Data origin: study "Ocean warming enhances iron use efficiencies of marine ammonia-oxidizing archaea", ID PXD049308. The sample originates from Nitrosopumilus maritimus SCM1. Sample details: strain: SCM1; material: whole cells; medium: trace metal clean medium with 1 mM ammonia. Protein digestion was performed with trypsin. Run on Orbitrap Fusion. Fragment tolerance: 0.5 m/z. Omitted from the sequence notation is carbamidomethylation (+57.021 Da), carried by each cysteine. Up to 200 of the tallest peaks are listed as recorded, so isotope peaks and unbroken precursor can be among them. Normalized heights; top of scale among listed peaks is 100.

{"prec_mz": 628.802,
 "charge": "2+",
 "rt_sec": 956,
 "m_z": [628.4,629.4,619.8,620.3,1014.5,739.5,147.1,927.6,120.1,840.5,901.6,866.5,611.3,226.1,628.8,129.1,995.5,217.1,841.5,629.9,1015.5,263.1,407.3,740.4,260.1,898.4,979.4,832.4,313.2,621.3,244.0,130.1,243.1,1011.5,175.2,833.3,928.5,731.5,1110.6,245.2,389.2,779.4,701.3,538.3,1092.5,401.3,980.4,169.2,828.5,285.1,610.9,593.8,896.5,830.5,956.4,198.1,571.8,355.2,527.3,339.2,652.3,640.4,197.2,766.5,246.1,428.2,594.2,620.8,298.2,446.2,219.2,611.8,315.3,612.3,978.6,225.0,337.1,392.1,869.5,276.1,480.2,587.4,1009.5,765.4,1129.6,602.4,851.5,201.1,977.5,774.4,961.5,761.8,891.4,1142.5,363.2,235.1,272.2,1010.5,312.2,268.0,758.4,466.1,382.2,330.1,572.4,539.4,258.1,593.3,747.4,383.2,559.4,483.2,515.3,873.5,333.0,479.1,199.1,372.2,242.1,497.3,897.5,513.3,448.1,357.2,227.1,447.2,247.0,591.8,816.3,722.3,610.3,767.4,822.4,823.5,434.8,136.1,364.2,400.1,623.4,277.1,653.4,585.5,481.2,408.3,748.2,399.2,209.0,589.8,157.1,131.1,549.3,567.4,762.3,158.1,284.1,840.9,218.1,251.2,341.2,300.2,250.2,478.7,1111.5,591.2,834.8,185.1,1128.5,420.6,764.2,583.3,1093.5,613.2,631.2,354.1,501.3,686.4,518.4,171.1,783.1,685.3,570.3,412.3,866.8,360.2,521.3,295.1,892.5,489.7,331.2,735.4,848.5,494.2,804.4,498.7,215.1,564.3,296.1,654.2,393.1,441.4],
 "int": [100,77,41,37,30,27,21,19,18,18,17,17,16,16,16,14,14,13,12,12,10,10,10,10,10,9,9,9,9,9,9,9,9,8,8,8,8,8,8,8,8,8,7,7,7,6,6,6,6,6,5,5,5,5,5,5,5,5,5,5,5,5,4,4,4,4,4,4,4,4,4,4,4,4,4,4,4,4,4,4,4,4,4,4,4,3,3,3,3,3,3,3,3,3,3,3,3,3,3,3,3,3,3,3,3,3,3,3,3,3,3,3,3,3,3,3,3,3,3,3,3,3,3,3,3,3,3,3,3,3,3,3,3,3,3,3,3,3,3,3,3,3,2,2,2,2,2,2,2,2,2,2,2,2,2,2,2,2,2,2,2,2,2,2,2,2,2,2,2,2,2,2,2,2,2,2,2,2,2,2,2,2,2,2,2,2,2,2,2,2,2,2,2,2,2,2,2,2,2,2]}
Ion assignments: [(120.1, "imm F"), (147.1, "y1"), (226.1, "b2-NH3"), (243.1, "b2"), (260.1, "y2"), (312.2, "b3-H2O"), (313.2, "b3-NH3"), (330.1, "b3"), (399.2, "b4-H2O"), (400.1, "b4-NH3"), (407.3, "y3"), (408.3, "y3 13C"), (501.3, "b5-NH3"), (538.3, "y4"), (539.4, "y4 13C"), (587.4, "b6-H2O"), (619.8, "precursor-H2O^2"), (652.3, "y5"), (653.4, "y5 13C"), (701.3, "b7-H2O"), (739.5, "y6"), (740.4, "y6 13C"), (832.4, "b8-H2O"), (840.5, "y7"), (927.6, "y8"), (928.5, "y8 13C"), (979.4, "b9-H2O"), (1014.5, "y9"), (1015.5, "y9 13C"), (1092.5, "b10-H2O")]
Candidates:
1. QNSSTSNMFIK 0.99
Calculated mass: 1255.5867 Da | Cleavages seen: 9 of 10 | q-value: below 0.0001 | Taxon: Nitrosopumilus maritimus | Neutral mass: 1255.589 Da